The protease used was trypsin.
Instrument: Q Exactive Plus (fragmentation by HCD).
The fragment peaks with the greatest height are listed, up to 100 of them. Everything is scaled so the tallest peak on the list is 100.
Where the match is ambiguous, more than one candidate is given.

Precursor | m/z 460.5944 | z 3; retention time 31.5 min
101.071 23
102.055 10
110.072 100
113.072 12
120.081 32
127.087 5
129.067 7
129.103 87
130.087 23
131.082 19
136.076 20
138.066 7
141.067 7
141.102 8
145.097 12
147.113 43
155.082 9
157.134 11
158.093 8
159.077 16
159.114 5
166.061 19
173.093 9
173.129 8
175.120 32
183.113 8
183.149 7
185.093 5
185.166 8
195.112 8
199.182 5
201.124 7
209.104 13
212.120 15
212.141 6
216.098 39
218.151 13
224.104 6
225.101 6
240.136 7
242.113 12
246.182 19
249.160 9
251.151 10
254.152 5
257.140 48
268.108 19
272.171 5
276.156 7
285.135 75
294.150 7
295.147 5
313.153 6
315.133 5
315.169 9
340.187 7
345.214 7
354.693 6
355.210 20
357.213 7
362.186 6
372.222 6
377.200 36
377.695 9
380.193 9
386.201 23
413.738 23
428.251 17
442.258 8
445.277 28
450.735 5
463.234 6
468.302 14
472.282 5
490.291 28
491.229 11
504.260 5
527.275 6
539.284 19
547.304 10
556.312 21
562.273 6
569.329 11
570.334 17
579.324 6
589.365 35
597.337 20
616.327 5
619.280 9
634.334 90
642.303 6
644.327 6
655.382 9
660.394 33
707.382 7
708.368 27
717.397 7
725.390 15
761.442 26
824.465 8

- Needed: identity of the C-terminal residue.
  Lysine [K].

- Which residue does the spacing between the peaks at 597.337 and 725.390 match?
  The step is 128.053; glutamine (Q) has residue mass 128.059 and matches it.

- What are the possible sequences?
  KLDAQVQELHAK (near certain, 99%)

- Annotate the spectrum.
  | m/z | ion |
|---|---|
| 101.07 | imm(Q) |
| 102.06 | imm(E) |
| 110.07 | imm(H) |
| 129.10 | y1-H2O |
| 130.09 | y1-NH3 |
| 147.11 | y1 |
| 201.12 | y2-NH3 |
| 218.15 | y2 |
| 315.13 | int(DAQ) |
| 340.19 | b3-NH3 |
| 354.69 | y6-NH3++ |
| 355.21 | y3 |
| 357.21 | b3 |
| 362.19 | int(ELH-H2O) |
| 380.19 | int(ELH) |
| 428.25 | b4 |
| 539.28 | b5-NH3 |
| 556.31 | b5 |
| 579.32 | y5-H2O |
| 597.34 | y5 |
| 655.38 | b6 |
| 707.38 | y6-H2O |
| 708.37 | y6-NH3 |
| 725.39 | y6 |
| 824.47 | y7 |

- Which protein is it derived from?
  Myosin-10 (MYH10, P35580), residues 1256 to 1267.

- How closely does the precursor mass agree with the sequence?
  Using the theoretical m/z of 460.5929, one obtains an error of +3.3 ppm.